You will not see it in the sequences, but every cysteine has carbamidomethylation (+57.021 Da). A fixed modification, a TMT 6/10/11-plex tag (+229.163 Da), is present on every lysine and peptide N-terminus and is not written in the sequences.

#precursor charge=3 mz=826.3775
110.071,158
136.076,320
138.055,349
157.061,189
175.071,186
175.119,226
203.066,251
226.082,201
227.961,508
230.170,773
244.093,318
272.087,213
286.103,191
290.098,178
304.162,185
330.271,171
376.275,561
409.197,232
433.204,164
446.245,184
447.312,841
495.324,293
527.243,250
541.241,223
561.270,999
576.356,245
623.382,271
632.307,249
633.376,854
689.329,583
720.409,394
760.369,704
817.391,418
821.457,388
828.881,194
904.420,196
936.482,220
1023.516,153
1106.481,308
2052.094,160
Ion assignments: 376.275 -> y1 +K, 447.312 -> y2 +A, 576.356 -> y3 +E, 633.376 -> y4 +G, 720.409 -> y5 +S, 821.457 -> y6 +T, 936.482 -> y7 +D, 1023.516 -> y8 +S, 446.245 -> b2 +ES, 561.270 -> b3 +N[+0.9840], 632.307 -> b4 +A, 689.329 -> b5 +G, 760.369 -> b6 +A, 817.391 -> b7 +G, 904.420 -> b8 +S, 1106.481 -> b10 +SD, 157.061 -> internal-SS-H2O, 175.071 -> internal-SS, 203.066 -> internal-SN[+0.9840], 244.093 -> internal-N[+0.9840]AG, 272.087 -> internal-SSD-H2O, 290.098 -> internal-SSD, 230.170 -> intact tag
First choice: ESN[+0.9840]AGAGSSDSSSSSDTSGEAK
Chance of being right: 0.99
Mods: deamidation on N3 | Formula: C90[13C]8H159N25[15N]2O47 | Intensity explained: 70% | Backbone bonds with an ion: 16 of 21 | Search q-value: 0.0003 | Protein match: Heat shock 70 kDa protein cognate 5 (Hsc70-5, P29845)

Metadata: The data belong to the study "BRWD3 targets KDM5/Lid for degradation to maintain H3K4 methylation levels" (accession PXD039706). The analysed material came from Drosophila melanogaster. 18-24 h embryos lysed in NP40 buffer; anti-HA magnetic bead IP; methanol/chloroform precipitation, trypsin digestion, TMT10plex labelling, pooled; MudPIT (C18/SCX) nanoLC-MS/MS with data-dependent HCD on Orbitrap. The sample: material: embryos; time: 18-24 h after egg laying; extract: anti-HA immunoprecipitation; mixed conditions: BRWD3-HA IP and Oregon-R control IP, 3 replicates each. The digest was prepared with trypsin. Acquisition: HCD on Orbitrap Fusion.